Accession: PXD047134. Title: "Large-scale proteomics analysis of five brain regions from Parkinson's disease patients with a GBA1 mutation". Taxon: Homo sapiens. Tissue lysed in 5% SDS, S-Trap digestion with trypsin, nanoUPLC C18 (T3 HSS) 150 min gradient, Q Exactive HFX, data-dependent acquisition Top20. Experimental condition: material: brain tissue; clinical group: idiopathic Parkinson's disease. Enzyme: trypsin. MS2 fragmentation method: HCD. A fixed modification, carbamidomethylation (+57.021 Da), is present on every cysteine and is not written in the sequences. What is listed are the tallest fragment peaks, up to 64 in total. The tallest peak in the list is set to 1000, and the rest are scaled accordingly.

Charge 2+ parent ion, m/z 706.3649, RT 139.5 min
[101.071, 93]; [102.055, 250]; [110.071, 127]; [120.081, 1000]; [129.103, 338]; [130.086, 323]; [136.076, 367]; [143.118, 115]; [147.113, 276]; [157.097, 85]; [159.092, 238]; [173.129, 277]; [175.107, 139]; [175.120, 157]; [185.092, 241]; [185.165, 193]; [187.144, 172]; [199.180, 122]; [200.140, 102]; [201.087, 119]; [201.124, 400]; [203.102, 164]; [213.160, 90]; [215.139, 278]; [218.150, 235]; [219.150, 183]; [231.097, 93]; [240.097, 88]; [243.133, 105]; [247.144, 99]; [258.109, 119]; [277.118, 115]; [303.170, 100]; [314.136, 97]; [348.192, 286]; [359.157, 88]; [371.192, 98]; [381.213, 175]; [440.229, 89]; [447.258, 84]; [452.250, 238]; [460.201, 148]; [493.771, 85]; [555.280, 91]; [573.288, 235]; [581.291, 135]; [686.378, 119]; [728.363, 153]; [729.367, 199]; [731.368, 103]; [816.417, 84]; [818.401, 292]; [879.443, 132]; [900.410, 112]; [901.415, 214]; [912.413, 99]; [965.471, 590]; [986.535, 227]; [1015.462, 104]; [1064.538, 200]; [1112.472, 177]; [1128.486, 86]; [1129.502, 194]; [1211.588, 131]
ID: SLFVFSEDNVVR
Estimated probability: 99%
Monoisotopic mass: 1410.7143 Da
Precursor mass error: +0.6 ppm
Intensity explained: 31%
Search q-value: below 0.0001
Source protein: Voltage-dependent N-type calcium channel subunit alpha-1B (CACNA1B, Q00975)
Organism: Homo sapiens
Observed mass: 1410.715 Da
Identified fragments: imm F (120.081) | y8 (965.471) | b2 (201.124) | y7 (818.401) | b3 (348.192) | a2 (173.129) | imm E (102.055) | y9 (1064.538) | y1 (175.120) | y6 (731.368) | b4 (447.258)
Probably mixed in: TTEQLIEAVNNGDFEAYAK (3+, m/z 705.01): y1 (147.113) | b2 (203.102) | y2 (218.150) | y3 (381.213) | y4 (452.250) | b4 (460.201) | b5 (573.288) | y5 (581.291) | y6 (728.363) | y8 (900.410)